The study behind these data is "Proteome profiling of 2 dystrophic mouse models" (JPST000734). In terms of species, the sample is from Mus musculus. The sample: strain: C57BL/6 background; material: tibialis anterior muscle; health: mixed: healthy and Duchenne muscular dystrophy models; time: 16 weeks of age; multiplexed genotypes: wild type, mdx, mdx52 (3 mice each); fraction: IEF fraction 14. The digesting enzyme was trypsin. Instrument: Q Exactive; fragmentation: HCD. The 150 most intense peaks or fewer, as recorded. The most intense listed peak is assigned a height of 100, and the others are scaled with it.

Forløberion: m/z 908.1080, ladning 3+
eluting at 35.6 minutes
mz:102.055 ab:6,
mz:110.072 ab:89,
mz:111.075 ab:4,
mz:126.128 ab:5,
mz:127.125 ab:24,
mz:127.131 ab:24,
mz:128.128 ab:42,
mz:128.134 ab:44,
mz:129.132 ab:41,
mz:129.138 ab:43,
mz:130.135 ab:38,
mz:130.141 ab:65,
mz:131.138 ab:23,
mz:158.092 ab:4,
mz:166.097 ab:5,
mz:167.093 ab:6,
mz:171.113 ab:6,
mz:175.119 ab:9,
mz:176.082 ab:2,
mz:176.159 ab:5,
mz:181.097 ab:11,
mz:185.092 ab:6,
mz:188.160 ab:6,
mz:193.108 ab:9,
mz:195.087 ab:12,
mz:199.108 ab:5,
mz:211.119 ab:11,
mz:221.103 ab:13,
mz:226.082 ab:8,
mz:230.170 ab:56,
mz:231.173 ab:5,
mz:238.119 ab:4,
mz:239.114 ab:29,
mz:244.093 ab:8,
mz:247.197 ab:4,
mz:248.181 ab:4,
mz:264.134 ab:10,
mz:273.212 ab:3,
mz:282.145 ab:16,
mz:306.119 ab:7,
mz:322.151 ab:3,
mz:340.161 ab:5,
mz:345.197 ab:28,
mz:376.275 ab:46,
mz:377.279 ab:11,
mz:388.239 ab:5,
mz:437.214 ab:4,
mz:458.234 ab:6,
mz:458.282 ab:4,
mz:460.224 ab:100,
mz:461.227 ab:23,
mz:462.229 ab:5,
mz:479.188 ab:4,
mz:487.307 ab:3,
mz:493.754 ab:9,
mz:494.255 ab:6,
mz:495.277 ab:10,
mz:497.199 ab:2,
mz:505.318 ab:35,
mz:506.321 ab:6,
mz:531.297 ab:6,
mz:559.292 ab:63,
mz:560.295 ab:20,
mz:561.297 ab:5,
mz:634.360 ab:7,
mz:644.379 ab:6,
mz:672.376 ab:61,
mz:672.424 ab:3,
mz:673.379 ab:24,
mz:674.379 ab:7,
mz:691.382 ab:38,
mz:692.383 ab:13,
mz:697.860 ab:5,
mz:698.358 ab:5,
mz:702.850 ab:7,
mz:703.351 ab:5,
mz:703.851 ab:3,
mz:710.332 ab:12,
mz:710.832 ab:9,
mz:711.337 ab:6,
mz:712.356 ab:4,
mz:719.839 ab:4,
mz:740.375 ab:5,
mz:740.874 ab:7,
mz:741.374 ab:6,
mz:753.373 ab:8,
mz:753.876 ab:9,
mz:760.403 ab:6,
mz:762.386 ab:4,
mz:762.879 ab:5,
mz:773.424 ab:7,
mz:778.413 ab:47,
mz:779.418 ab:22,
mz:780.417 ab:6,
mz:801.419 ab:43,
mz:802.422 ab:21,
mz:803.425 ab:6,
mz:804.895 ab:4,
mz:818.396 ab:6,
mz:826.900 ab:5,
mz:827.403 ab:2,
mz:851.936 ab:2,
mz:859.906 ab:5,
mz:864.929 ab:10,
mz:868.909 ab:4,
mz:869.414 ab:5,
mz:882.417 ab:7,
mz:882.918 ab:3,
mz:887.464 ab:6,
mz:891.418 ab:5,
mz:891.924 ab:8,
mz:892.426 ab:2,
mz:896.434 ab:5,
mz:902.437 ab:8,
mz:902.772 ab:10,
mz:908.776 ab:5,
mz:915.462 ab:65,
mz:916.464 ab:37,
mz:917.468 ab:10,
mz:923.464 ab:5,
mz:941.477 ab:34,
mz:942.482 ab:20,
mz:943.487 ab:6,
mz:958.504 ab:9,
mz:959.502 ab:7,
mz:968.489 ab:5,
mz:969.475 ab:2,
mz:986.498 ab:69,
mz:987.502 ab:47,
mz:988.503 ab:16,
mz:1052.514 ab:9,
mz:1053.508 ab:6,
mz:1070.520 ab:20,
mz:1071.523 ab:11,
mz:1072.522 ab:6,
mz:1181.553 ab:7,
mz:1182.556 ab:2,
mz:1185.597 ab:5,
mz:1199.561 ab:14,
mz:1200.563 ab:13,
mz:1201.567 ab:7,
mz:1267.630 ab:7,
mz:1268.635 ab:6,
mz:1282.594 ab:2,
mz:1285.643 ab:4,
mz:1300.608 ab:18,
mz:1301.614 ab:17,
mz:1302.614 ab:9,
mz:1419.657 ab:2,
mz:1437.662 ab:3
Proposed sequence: (tmt)-DDVIENAPTTHTEEYSGEEK(tmt) (0.99)
Chemical formula: C110[13C]8H182N26[15N]2O45
Error: -0.0 ppm
Matched intensity: 89%
Protein's organism: Mus musculus
Neutral mass: 2721.302 Da
Peak assignments: 376.275 -> y1+; 505.318 -> y2+; 634.360 -> y3+; 691.382 -> y4+; 778.413 -> y5+; 941.477 -> y6+; 1070.520 -> y7+; 1199.561 -> y8+; 1300.608 -> y9+; 1437.662 -> y10+; 868.909 -> y13++; 345.197 -> b1+; 460.224 -> b2+; 559.292 -> b3+; 672.376 -> b4+; 801.419 -> b5+; 915.462 -> b6+; 986.498 -> b7+; 1285.643 -> b10+; 762.386 -> b12++; 826.900 -> b13++; 891.418 -> b14++; 487.307 -> y2-H2O+; 760.403 -> y5-H2O+; 923.464 -> y6-H2O+; 1052.514 -> y7-H2O+; 1181.553 -> y8-H2O+; 1282.594 -> y9-H2O+; 1419.657 -> y10-H2O+; 710.332 -> y10-H2O++; 859.906 -> y13-H2O++; 968.489 -> b7-H2O+; 969.475 -> b7-NH3+; 1267.630 -> b10-H2O+; 702.850 -> b11-H2O++; 753.373 -> b12-H2O++; 882.417 -> b14-H2O++; 531.297 -> a3+; 644.379 -> a4+; 773.424 -> a5+; 887.464 -> a6+; 958.504 -> a7+; 902.437 -> parent-NH3+++; 171.113 -> PT-CO internal; 181.097 -> PT-H2O internal; 199.108 -> PT internal; 211.119 -> TH-CO internal; 221.103 -> TH-H2O internal; 226.082 -> EN-H2O internal; 239.114 -> TH internal; 244.093 -> EN internal; 322.151 -> TTH-H2O internal; 340.161 -> TTH internal; 437.214 -> PTTH internal; 497.199 -> HTEE internal; 102.055 -> imm. E; 110.072 -> imm. H; 230.170 -> whole tag; 126.128 -> tag reporter; 127.125 -> tag reporter; 127.131 -> tag reporter; 128.128 -> tag reporter; 128.134 -> tag reporter; 129.132 -> tag reporter; 129.138 -> tag reporter; 130.135 -> tag reporter; 130.141 -> tag reporter; 131.138 -> tag reporter; 111.075 -> imm. H 13C; 231.173 -> whole tag 13C; 377.279 -> y1+ 13C; 461.227 -> b2+ 13C; 462.229 -> b2+ 13C2; 506.321 -> y2+ 13C; 560.295 -> b3+ 13C; 561.297 -> b3+ 13C2; 673.379 -> b4+ 13C; 674.379 -> b4+ 13C2; 692.383 -> y4+ 13C; 703.351 -> b11-H2O++ 13C; 703.851 -> b11-H2O++ 13C2; 710.832 -> y10-H2O++ 13C; 711.337 -> y10-H2O++ 13C2; 753.876 -> b12-H2O++ 13C; 779.418 -> y5+ 13C; 780.417 -> y5+ 13C2; 802.422 -> b5+ 13C; 803.425 -> b5+ 13C2; 827.403 -> b13++ 13C; 869.414 -> y13++ 13C; 882.918 -> b14-H2O++ 13C; 891.924 -> b14++ 13C; 892.426 -> b14++ 13C2; 902.772 -> parent-NH3+++ 13C; 916.464 -> b6+ 13C; 917.468 -> b6+ 13C2; 942.482 -> y6+ 13C; 943.487 -> y6+ 13C2; 959.502 -> a7+ 13C; 987.502 -> b7+ 13C; 988.503 -> b7+ 13C2; 1053.508 -> y7-H2O+ 13C; 1071.523 -> y7+ 13C; 1072.522 -> y7+ 13C2; 1182.556 -> y8-H2O+ 13C; 1200.563 -> y8+ 13C; 1201.567 -> y8+ 13C2; 1268.635 -> b10-H2O+ 13C; 1301.614 -> y9+ 13C; 1302.614 -> y9+ 13C2